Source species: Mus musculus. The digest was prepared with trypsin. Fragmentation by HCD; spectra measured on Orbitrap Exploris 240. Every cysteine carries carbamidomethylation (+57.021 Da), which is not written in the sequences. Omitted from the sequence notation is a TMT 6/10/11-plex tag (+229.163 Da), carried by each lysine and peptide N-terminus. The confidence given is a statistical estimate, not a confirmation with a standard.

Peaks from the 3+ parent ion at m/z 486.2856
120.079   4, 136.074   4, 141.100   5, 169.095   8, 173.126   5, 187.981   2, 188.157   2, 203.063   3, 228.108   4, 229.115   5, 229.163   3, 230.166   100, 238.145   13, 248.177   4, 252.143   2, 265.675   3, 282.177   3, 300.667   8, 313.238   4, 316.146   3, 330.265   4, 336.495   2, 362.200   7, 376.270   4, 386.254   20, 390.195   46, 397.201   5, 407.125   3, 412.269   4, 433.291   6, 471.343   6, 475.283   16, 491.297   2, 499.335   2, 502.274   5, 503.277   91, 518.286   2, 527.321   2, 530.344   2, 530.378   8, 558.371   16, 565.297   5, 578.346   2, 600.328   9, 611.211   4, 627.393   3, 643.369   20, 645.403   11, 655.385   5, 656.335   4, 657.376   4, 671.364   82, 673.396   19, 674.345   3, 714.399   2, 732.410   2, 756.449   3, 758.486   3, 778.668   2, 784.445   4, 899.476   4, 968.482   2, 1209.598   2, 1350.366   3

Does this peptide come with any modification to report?
No, none to report.

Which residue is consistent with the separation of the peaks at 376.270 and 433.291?
Taking the difference yields 57.021, in agreement with glycine (G), residue mass 57.021.

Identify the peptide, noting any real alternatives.
CLPPDLVGK, confident, 99%

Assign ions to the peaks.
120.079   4 [?], 136.074   4 [?], 141.100   5 [?], 169.095   8 [?], 173.126   5 [?], 187.981   2 [?], 188.157   2 [?], 203.063   3 [?], 228.108   4 [?], 229.115   5 [?], 229.163   3 [?], 230.166   100 [whole tag], 238.145   13 [?], 248.177   4 [?], 252.143   2 [?], 265.675   3 [?], 282.177   3 [?], 300.667   8 [?], 313.238   4 [?], 316.146   3 [?], 330.265   4 [?], 336.495   2 [?], 362.200   7 [a1], 376.270   4 [y1], 386.254   20 [?], 390.195   46 [b1], 397.201   5 [?], 407.125   3 [?], 412.269   4 [?], 433.291   6 [y2], 471.343   6 [?], 475.283   16 [a2], 491.297   2 [?], 499.335   2 [?], 502.274   5 [?], 503.277   91 [b2], 518.286   2 [?], 527.321   2 [?], 530.344   2 [?], 530.378   8 [?], 558.371   16 [?], 565.297   5 [?], 578.346   2 [?], 600.328   9 [b3], 611.211   4 [?], 627.393   3 [?], 643.369   20 [?], 645.403   11 [?], 655.385   5 [?], 656.335   4 [?], 657.376   4 [?], 671.364   82 [?], 673.396   19 [?], 674.345   3 [?], 714.399   2 [?], 732.410   2 [?], 756.449   3 [?], 758.486   3 [?], 778.668   2 [?], 784.445   4 [?], 899.476   4 [?], 968.482   2 [?], 1209.598   2 [?], 1350.366   3 [?]

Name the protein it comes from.
Ankrd35 protein (Ankrd35, A6H648), residues 704 to 712.

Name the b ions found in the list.
b1, b2 and b3.

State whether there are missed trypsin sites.
Zero missed sites.

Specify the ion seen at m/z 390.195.
The peak at m/z 390.195 belongs to b1, i.e. the first residue (C), charge 1+.